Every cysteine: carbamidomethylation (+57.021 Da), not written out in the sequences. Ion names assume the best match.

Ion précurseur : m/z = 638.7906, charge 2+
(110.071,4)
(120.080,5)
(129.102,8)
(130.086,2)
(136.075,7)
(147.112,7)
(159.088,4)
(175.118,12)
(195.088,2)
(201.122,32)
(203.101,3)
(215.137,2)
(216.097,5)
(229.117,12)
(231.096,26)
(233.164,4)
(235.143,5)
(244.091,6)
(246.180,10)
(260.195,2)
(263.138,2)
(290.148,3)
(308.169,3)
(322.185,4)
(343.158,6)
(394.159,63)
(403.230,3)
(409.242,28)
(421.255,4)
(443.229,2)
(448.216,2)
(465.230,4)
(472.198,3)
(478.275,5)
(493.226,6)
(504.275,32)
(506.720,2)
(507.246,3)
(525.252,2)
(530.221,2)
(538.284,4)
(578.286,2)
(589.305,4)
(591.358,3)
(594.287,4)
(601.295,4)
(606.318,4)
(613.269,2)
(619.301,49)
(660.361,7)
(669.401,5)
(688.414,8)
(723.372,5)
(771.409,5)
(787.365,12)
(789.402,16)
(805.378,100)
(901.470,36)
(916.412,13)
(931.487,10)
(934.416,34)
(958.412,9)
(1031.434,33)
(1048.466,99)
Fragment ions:
175.118  y1+
201.122  a2+
215.137  internal TI
216.097  internal NE-CO
229.117  b2+
244.091  internal NE
290.148  y2+
343.158  b3+
403.230  y3+
472.198  b4+
504.275  y4+
601.295  y5-H2O+
619.301  y5+
787.365  y6-H2O+
805.378  y6+
916.412  y7-H2O+
934.416  y7+
1031.434  y8-NH3+
1048.466  y8+
Best candidate: DINEWDTIDR (0.99)
Modified residues: none; Chemical formula: C54H81N15O21; Monoisotopic mass: 1275.5731 Da; Error: -5.1 ppm; Matched intensity: 57%; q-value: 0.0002; Observed mass: 1275.567 Da; Order not fixed by the main ion series: D1-I2

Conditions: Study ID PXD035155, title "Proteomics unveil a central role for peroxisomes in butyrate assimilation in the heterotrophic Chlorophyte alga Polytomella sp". organism=Polytomella sp. SAG 198.80. Digested with trypsin. For these measurements the instrument was Q Exactive HF.